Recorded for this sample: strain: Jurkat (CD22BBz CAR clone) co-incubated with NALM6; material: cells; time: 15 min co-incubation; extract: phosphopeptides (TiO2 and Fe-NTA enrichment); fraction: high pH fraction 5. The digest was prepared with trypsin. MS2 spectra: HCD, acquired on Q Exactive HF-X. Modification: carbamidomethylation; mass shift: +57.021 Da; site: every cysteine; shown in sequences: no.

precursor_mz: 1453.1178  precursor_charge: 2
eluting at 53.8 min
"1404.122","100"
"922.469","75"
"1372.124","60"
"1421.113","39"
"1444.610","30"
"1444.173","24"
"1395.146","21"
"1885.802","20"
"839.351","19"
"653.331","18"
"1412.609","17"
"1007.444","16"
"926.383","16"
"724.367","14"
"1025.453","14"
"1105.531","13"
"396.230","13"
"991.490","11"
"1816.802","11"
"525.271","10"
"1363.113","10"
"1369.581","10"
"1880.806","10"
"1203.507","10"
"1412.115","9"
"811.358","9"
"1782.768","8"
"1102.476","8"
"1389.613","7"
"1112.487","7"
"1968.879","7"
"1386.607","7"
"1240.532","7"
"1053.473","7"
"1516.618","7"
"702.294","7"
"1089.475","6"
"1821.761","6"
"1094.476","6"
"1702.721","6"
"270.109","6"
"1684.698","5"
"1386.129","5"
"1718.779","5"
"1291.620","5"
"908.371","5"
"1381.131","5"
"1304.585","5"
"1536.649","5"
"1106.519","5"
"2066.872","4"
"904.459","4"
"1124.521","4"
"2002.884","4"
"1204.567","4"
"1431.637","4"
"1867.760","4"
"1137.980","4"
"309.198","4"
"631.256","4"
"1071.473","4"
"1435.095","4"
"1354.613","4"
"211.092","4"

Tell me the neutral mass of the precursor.
The neutral mass is 2904.221 Da, from (m/z − 1.00728) × 2.

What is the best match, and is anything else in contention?
#1 AETEEAAHSVSQEM[Oxidation]SVNS[Phospho]PTAQESQR[Label:13C(6)] [0.99]

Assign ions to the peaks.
[(309.198, "y2"), (396.230, "y3"), (525.271, "y4"), (653.331, "y5"), (724.367, "y6"), (922.469, "y8"), (1089.475, "y9"), (1203.507, "y10"), (1389.613, "y12"), (1536.649, "y13"), (2066.872, "y18"), (1102.476, "y19²⁺"), (1137.980, "y20²⁺"), (631.256, "b6"), (702.294, "b7"), (839.351, "b8"), (926.383, "b9"), (1025.453, "b10"), (1112.487, "b11"), (1240.532, "b12"), (1369.581, "b13"), (1516.618, "b14"), (1702.721, "b16"), (904.459, "y8-H2O"), (991.490, "y9-H3PO4"), (1105.531, "y10-H3PO4"), (1291.620, "y12-H3PO4"), (2002.884, "y18-CH4SO"), (1053.473, "y19-H3PO4²⁺"), (1124.521, "y21-H3PO4²⁺"), (908.371, "b9-H2O"), (1007.444, "b10-H2O"), (1094.476, "b11-H2O"), (1684.698, "b16-H2O"), (1885.802, "b18-H3PO4"), (811.358, "a8"), (1404.122, "precursor-H3PO4²⁺"), (1421.113, "precursor-CH4SO²⁺"), (1444.610, "precursor-NH3²⁺")]

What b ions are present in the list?
b6, b7, b8, b9, b10, b11, b12, b13, b14 and b16.